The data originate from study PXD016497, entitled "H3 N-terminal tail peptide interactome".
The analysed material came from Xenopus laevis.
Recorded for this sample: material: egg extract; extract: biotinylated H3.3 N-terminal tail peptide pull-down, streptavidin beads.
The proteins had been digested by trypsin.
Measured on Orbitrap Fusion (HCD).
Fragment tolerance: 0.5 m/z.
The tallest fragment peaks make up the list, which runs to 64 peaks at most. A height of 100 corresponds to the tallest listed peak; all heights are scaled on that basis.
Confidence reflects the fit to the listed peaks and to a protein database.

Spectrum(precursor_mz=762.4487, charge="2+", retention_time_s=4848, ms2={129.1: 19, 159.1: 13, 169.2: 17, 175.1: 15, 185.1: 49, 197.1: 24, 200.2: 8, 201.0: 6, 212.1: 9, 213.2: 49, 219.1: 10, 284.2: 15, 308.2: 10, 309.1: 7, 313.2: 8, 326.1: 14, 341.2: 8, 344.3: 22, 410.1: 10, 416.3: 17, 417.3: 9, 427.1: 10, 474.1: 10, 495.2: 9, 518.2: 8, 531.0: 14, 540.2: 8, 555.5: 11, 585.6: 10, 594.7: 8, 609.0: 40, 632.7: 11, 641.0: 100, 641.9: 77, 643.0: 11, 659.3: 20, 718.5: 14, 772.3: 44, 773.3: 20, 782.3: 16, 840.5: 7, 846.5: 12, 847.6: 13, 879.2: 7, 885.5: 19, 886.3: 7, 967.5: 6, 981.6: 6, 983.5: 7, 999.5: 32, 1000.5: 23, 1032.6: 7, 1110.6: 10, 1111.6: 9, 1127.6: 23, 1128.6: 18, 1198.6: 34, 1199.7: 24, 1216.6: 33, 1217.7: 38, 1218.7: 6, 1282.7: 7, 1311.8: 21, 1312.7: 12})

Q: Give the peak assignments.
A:
175.1: y1
185.1: a2
213.2: b2
308.2: b3-H2O
326.1: b3
416.3: y3
659.3: y5
772.3: y6
773.3: y6 isotope
847.6: b8-H2O
885.5: y7
886.3: y7 isotope
981.6: y8-H2O
999.5: y8
1000.5: y8 isotope
1110.6: y9-NH3
1111.6: y9-NH3 isotope
1127.6: y9
1128.6: y9 isotope
1198.6: y10
1199.7: y10 isotope
1311.8: y11
1312.7: y11 isotope

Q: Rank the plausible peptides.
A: LVLAQNILQDIQR, probability 0.99

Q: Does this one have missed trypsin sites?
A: No.

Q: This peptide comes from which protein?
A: Large proline-rich protein bag6-B (Bag6-b, Q6PA26), residues 152 to 164; it is shared, with other genes numbering 2.

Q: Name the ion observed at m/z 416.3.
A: The ion y3 accounts for m/z 416.3: the last 3 residues (IQR), charge 1+.